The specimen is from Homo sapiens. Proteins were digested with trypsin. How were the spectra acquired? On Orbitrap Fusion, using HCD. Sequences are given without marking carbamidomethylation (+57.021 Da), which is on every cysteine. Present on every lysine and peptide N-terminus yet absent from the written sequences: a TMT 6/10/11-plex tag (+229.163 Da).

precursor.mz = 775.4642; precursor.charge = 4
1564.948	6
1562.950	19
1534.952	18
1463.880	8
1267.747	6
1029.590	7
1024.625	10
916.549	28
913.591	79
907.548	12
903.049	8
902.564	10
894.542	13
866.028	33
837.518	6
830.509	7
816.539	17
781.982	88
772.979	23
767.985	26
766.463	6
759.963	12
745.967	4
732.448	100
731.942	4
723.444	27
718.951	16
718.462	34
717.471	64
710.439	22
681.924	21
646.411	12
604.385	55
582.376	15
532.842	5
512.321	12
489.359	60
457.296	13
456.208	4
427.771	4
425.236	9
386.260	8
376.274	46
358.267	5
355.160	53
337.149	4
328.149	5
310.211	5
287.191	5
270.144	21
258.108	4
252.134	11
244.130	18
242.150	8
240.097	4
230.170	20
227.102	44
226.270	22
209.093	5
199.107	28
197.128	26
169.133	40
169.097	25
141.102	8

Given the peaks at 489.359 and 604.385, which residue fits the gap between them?
They sit 115.026 apart, and that matches aspartate (D) (residue mass 115.027).

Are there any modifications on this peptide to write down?
Negative.

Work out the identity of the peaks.
141.102 [int PA-28]; 169.097 [int PA]; 169.133 [int VP-28]; 197.128 [int VP]; 199.107 [int TP]; 209.093 [int PE-18]; 227.102 [int PE]; 230.170 [tag ion]; 240.097 [int EQ-18]; 242.150 [int GAL]; 252.134 [int PAT-18]; 258.108 [int EQ]; 270.144 [int PAT]; 287.191 [b1]; 310.211 [int PLV]; 328.149 [int TPE]; 337.149 [int PEQ-18]; 355.160 [int PEQ]; 358.267 [a2]; 376.274 [y1]; 386.260 [b2]; 425.236 [int PVLD]; 427.771 [b7^2]; 456.208 [int TPEQ]; 457.296 [b3]; 489.359 [y2]; 512.321 [y7-18^2]; 532.842 [b9^2]; 582.376 [b10^2]; 604.385 [y3]; 646.411 [b11^2]; 681.924 [b12^2]; 717.471 [y4]; 723.444 [b13-18^2]; 732.448 [b13^2]; 772.979 [b14-18^2]; 781.982 [b14^2]; 816.539 [y5]; 830.509 [b15^2]; 837.518 [b7-17]; 866.028 [b16^2]; 907.548 [b17-18^2]; 913.591 [y6]; 916.549 [b17^2]; 1024.625 [y7-17]; 1029.590 [b19^2]; 1267.747 [y9]; 1463.880 [b13]; 1534.952 [a14]; 1562.950 [b14]

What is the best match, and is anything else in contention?
GVAGALRPLVQATVPATPEQPVLDLK - 99%

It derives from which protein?
Putative cytochrome b-c1 complex subunit Rieske-like protein 1 (UQCRFS1P1, P0C7P4), residues 30 to 55; the same sequence is also encoded elsewhere (other genes: 1).